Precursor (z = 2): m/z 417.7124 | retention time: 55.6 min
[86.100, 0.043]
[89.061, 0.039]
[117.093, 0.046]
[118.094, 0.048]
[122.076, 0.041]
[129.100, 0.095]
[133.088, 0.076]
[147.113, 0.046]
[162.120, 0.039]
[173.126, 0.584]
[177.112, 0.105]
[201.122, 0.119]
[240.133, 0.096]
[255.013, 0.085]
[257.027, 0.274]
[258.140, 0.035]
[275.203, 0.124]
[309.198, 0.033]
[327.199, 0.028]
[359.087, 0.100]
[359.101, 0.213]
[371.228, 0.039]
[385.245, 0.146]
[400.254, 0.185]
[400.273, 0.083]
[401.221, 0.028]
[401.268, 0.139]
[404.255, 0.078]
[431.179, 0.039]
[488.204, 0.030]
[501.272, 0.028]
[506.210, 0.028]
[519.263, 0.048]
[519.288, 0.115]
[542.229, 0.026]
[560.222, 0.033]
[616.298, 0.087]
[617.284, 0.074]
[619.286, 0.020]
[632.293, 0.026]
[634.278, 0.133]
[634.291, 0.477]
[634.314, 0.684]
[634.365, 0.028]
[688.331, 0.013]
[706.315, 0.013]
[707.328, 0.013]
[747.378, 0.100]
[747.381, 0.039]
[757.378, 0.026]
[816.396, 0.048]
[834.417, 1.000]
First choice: SLDDEKK
Confidence in the match: confident, 98%
Other contenders: none in contention
Elemental formula: C34H59N9O15; Calculated mass: 833.4131 Da; Intensity explained: 48%; Backbone bonds with an ion: 5 of 6; Protein match: Large ribosomal subunit assembly factor BipA (bipA, O25225); Position in protein: 174-180; Observed mass: 833.410 Da
Fragment annotation: y1+ 147.113, y2+ 275.203, y3+ 404.255, y5+ 634.314, y6+ 747.381, b2+ 201.122, b4+ 431.179, b5+ 560.222, y4-H2O+ 501.272, y5-H2O+ 616.298, y5-NH3+ 617.284, a2+ 173.126, precursor+ 834.417

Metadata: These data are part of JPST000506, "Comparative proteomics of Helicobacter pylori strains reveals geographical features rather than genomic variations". Experimental condition: organism: Helicobacter pylori. Digestion was done with trypsin.